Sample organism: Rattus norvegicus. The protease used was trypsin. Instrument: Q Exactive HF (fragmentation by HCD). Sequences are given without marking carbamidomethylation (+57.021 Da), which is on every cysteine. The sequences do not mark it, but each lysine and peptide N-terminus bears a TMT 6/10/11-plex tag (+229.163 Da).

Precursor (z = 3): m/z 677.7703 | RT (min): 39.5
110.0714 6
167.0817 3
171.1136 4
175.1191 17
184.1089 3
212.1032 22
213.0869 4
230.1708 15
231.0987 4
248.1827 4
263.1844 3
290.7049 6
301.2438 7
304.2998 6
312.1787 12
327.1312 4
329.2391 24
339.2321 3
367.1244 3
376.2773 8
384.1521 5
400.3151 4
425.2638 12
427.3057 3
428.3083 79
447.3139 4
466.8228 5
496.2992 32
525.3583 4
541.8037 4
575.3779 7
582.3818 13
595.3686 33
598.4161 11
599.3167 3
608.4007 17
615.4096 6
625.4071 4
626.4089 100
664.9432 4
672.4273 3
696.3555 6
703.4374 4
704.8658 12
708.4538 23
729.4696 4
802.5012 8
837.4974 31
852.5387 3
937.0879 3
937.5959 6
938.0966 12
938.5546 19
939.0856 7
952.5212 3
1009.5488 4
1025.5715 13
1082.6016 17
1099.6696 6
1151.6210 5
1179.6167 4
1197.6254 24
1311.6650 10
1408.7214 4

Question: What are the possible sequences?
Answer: VVFKPTVVQQAK - 99%

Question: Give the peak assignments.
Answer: 376.28 y1 | 447.31 y2 | 703.44 y4 | 802.50 y5 | 1099.67 y8 | 329.24 b1 | 428.31 b2 | 575.38 b3 | 466.82 b4++ | 615.41 b7++ | 664.94 b8++ | 301.24 a1 | 400.32 a2 | 230.17 tag ion